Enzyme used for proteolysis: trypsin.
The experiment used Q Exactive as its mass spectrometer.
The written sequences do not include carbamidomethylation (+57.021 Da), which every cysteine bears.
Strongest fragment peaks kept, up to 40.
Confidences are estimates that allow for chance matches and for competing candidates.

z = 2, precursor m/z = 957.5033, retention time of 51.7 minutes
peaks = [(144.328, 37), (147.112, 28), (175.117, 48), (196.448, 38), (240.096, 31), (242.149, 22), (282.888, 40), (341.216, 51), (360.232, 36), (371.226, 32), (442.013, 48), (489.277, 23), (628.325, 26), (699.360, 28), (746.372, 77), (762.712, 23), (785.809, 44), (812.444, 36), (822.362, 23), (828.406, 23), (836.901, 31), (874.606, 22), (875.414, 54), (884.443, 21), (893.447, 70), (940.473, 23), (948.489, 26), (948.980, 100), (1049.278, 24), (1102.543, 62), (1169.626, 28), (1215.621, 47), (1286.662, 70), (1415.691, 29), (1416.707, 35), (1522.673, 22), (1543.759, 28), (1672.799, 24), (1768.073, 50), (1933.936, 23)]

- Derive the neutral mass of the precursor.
  In daltons, 1912.992, from (m/z − 1.00728) × 2.

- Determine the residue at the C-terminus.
  Lysine, written K.

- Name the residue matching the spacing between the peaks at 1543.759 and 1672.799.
  The residue matching the gap of 129.040 is glutamate (E), residue mass 129.043.

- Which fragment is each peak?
  prec-NH3²⁺ 948.980
y7 746.372
y12 1286.662
y16²⁺ 893.447
y10 1102.543
y8 875.414
internal-LNL 341.216
y11 1215.621
y3 360.232
b7 812.444
b3 371.226
y15²⁺ 836.901
y13 1415.691
y1 147.112
y14 1543.759
b6 699.360
b5 628.325
prec-H2O²⁺ 948.489
y15 1672.799
y4 489.277
b16²⁺ 884.443

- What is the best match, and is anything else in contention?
  KLEQEALNLEGAEEGRK
Certainty: near certain, 99%

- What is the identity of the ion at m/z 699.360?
  m/z 699.360 is identified as b6, representing the first 6 residues (KLEQEA), charge 1+.

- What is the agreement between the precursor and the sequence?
  That is an error of +3.5 ppm, since the calculated m/z is 957.5000.